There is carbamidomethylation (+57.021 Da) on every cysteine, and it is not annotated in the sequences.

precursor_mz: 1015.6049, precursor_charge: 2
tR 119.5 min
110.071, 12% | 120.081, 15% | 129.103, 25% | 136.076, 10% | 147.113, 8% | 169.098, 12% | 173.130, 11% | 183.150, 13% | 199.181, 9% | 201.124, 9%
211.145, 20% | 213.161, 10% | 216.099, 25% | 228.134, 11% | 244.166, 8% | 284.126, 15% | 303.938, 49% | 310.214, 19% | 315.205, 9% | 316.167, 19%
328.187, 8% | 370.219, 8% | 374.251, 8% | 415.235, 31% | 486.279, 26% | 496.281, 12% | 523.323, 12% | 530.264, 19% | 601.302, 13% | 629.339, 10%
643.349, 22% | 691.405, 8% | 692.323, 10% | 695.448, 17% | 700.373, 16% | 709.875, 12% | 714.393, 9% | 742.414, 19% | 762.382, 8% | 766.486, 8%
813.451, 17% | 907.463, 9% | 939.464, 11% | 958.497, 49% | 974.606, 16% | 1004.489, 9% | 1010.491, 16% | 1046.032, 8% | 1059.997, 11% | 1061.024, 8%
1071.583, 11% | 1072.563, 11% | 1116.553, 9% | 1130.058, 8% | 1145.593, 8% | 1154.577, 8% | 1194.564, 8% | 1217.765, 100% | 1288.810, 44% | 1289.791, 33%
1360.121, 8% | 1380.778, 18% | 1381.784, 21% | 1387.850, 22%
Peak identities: 147.113 = y1 +K; 244.166 = y2 +P; 315.205 = y3 +A; 695.448 = y7; 766.486 = y8 +A; 1217.765 = y12; 1288.810 = y13 +A; 213.161 = b2 +IV; 328.187 = b3 +D; 496.281 = b5 +PA; 643.349 = b6 +F; 742.414 = b7 +V; 813.451 = b8 +A; 129.103 = y1-H2O; 284.126 = internal DPA; 316.167 = internal PAF; 415.235 = internal PAFV; 523.323 = internal PLLQA; 120.081 = F immonium
Best candidate: IVDPAFVAPLLQAPALVAPK
Match confidence: very high
Modified residues: none | Formula: C98H160N22O24 | Matched intensity: 38% | Bonds covered: 11 of 19 | Protein: Cytochrome P450 CYP4F16 (Cyp4f16, Q99N17) | Species: Mus musculus | Observed mass: 2029.195 Da
Looks chimeric with: EKEYLQTLHFDTLLDDGVINMSIPIVLPVSADDKAR, charge 4, m/z 1014.78; its peaks: 374.251 = y3; 762.382 = y7; 958.497 = y9; 1071.583 = y10

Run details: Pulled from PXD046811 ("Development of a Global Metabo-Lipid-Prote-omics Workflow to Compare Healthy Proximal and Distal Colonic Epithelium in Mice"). Sample organism: Mus musculus. Experimental condition: genotype: wild type; health: healthy. Proteolytic enzyme: trypsin. Mass spectrometer: Q Exactive HF-X. Fragmentation method: HCD.